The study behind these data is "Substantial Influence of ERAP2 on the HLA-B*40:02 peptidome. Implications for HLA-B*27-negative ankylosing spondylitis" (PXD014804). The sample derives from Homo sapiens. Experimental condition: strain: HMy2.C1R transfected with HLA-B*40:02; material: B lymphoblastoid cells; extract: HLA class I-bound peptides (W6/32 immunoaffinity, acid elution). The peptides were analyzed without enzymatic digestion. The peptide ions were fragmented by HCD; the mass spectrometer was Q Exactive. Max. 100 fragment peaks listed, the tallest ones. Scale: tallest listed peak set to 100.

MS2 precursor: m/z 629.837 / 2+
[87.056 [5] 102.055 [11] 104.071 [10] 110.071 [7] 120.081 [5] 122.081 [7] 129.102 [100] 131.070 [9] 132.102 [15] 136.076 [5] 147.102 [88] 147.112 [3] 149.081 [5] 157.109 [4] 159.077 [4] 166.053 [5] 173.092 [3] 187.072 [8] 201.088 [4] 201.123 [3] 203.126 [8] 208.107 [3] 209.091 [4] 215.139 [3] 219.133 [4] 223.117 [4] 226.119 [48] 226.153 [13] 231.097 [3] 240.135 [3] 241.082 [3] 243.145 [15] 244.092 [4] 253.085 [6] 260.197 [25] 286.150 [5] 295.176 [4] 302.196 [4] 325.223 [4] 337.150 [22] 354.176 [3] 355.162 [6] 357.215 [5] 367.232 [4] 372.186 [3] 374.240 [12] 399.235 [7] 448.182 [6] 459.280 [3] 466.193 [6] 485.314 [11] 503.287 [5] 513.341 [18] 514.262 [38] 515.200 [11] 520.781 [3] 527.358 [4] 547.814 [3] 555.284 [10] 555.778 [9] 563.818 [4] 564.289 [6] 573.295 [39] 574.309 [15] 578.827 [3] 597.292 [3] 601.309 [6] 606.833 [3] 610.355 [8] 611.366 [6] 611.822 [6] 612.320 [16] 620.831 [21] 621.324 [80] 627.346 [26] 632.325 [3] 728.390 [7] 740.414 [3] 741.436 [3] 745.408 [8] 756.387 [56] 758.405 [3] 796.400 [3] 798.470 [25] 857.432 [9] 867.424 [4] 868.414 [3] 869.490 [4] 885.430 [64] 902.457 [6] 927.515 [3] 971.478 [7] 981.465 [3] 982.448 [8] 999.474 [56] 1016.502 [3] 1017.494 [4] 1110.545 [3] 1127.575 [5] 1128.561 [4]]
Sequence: RELDLEENKL - very strong, 99%
Theoretical neutral mass: 1257.6565 Da | Explained intensity: 45% | Backbone bonds with an ion: 8 of 9 | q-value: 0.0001 | Neutral mass: 1257.659 Da | Order not shown by the fragments: R1-E2
Peak labels: 87.06 N immonium; 102.06 E immonium; 132.10 y(1); 243.15 int(NK); 244.09 int(EN); 260.20 y(2); 286.15 b(2); 354.18 int(ENK-H2O); 357.22 y(3)-NH3; 372.19 int(ENK); 374.24 y(3); 399.24 b(3); 503.29 y(4); 514.26 b(4); 555.28 b(9)-H2O^2; 555.78 b(9)-NH3^2; 564.29 b(9)^2; 620.83 p-H2O^2; 621.32 p-NH3^2; 627.35 b(5); 632.33 y(5); 728.39 y(6)-NH3; 745.41 y(6); 756.39 b(6); 857.43 a(7); 867.42 b(7)-H2O; 885.43 b(7); 971.48 a(8); 981.47 b(8)-H2O; 982.45 b(8)-NH3; 999.47 b(8); 1110.55 b(9)-NH3; 1127.58 b(9)